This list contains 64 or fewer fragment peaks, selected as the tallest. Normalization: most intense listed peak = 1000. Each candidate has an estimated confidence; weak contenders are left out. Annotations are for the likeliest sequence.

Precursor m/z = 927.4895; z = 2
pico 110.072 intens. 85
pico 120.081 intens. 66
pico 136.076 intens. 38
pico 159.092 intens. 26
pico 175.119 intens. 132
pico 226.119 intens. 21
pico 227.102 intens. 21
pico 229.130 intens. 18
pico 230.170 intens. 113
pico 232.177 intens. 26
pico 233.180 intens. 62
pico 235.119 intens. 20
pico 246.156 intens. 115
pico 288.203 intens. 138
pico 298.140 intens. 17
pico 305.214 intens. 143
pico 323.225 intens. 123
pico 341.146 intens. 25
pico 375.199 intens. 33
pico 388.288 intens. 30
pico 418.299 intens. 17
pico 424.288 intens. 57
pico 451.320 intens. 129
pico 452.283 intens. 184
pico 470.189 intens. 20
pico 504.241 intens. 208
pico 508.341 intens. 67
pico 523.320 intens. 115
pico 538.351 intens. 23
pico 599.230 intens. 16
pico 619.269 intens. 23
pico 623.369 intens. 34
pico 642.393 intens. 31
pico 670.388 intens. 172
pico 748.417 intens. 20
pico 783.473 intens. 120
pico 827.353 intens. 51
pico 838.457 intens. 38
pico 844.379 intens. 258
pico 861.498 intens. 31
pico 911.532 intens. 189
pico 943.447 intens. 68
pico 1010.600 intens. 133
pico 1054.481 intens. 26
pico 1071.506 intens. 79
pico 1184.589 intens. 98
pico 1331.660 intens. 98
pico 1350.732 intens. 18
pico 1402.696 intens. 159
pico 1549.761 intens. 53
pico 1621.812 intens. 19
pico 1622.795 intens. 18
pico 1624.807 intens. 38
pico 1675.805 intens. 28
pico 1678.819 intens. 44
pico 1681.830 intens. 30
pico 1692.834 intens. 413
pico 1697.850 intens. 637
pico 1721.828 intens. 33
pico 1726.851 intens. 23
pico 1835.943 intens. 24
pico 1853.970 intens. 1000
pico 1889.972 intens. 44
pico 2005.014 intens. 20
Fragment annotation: imm. F = 120.081, y1 = 175.119, y2-NH3 = 229.130, y2 = 246.156, intact tag = 305.214, int PQD = 341.146, y3 = 375.199, a1 = 424.288, b1 = 452.283, int PQDE = 470.189, y4 = 504.241, b2 = 523.320, int PQDEE = 599.230, y5 = 619.269, a3 = 642.393, b3 = 670.388, b4 = 783.473, y7-NH3 = 827.353, y7 = 844.379, b5 = 911.532, y8 = 943.447, b6 = 1010.600, y9-NH3 = 1054.481, y9 = 1071.506, y10 = 1184.589, y11 = 1331.660, b9 = 1350.732, y12 = 1402.696, precursor = 1853.970
Possible identities:
- (+304.21)-FAFIQVPQDEEAR	very strong
Modified residues: a TMTpro tag on the N-terminus
Molecular formula: C78[13C]7H129N19[15N]2O25
Precursor error: +0.0 ppm
Matched intensity: 59%
Backbone bonds with an ion: 11 of 12
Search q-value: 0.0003
Protein: Staphylococcal nuclease domain-containing protein 1 (LOC103049776, A0A9F3QUC5)
Position in protein: 269-281
Order not fixed by the main ion series: P7-Q8

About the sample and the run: Sample species: Python bivittatus. Conditions of this sample: material: heart ventricle tissue; mixed: pooled feeding timepoints (TMT multiplex). Digested with trypsin. MS used: Q Exactive HF-X. Fragment peaks have been charge-reduced to 1+ wherever their charge could be determined.